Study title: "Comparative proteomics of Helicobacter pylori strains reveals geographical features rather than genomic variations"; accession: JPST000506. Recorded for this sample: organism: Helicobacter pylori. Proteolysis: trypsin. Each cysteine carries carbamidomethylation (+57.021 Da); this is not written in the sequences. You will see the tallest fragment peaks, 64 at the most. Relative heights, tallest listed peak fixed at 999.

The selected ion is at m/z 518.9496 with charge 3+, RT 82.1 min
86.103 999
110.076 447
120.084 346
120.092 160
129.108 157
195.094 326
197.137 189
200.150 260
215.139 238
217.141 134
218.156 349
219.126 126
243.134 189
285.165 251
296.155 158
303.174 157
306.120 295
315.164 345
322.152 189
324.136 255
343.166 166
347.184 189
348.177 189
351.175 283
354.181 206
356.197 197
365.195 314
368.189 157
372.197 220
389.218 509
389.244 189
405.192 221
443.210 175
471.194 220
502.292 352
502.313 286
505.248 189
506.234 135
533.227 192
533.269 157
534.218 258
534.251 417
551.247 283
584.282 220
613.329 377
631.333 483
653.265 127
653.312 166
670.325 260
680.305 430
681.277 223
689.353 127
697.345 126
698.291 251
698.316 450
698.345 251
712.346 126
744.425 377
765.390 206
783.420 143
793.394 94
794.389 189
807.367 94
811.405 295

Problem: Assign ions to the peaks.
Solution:
218.156 y2
389.218 y4
502.292 y5
631.333 y6
744.425 y7
365.195 b3
551.247 b5
698.316 b6
811.405 b7
315.164 y3-NH3
372.197 y4-NH3
243.134 y5-NH3^2
613.329 y6-H2O
347.184 b3-H2O
348.177 b3-NH3
405.192 b4-NH3
533.227 b5-H2O
534.218 b5-NH3
680.305 b6-H2O
681.277 b6-NH3
793.394 b7-H2O
794.389 b7-NH3
670.325 a6
783.420 a7
356.197 int(LGNA)
471.194 int(HGEF)

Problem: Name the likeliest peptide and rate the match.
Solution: QVHGEFLLELGNAK (confidence 0.99)

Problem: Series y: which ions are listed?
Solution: y2, y4, y5, y6 and y7.